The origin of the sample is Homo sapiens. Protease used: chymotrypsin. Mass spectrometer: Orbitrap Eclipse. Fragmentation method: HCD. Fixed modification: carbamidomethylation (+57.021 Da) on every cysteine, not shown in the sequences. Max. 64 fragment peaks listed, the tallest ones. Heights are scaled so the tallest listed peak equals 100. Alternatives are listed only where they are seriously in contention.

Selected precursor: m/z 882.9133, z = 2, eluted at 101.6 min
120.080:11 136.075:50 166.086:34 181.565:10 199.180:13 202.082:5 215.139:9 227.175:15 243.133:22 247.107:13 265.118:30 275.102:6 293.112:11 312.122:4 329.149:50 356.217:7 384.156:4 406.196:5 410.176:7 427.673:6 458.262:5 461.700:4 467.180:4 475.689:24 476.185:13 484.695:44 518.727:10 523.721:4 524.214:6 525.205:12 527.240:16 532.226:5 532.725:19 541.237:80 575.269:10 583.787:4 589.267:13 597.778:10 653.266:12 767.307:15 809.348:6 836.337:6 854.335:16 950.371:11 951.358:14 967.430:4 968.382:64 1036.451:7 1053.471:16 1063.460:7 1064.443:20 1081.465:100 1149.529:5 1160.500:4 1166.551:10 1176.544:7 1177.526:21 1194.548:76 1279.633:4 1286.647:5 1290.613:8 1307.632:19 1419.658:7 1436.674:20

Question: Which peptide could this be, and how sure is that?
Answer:
1) NSAHDQNSNLLIEYF 99%

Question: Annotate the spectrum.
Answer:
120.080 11 imm(F)
136.075 50 imm(Y)
166.086 34 y1
181.565 10 ?
199.180 13 internal LL-CO
202.082 5 b2
215.139 9 internal IE-CO
227.175 15 internal LL
243.133 22 internal IE
247.107 13 ?
265.118 30 internal EY-CO
275.102 6 internal EY-H2O
293.112 11 internal EY
312.122 4 ?
329.149 50 y2
356.217 7 internal LIE
384.156 4 b7 2+
406.196 5 internal IEY
410.176 7 b4
427.673 6 b8 2+
458.262 5 ?
461.700 4 ?
467.180 4 ?
475.689 24 b9-H2O 2+
476.185 13 b9-NH3 2+
484.695 44 b9 2+
518.727 10 ?
523.721 4 ?
524.214 6 ?
525.205 12 b5
527.240 16 ?
532.226 5 b10-H2O 2+
532.725 19 b10-NH3 2+
541.237 80 b10 2+
575.269 10 ?
583.787 4 ?
589.267 13 b11-NH3 2+
597.778 10 b11 2+
653.266 12 b6
767.307 15 b7
809.348 6 ?
836.337 6 ?
854.335 16 b8
950.371 11 b9-H2O
951.358 14 b9-NH3
967.430 4 ?
968.382 64 b9
1036.451 7 ?
1053.471 16 a10
1063.460 7 b10-H2O
1064.443 20 b10-NH3
1081.465 100 b10
1149.529 5 ?
1160.500 4 ?
1166.551 10 a11
1176.544 7 b11-H2O
1177.526 21 b11-NH3
1194.548 76 b11
1279.633 4 a12
1286.647 5 ?
1290.613 8 b12-NH3
1307.632 19 b12
1419.658 7 b13-NH3
1436.674 20 b13

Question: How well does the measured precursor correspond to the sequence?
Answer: The calculated m/z equals 882.9130; accordingly, the error equals +0.3 ppm.

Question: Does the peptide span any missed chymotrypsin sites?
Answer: 3; cleavage was missed after L10, L11 and Y14.

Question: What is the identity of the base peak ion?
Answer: mz=1081.465; ion=b10; description=the first 10 residues (NSAHDQNSNL), charge 1+

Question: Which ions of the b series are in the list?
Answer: b2, b4, b5, b6, b7, b8, b9, b10, b11, b12 and b13.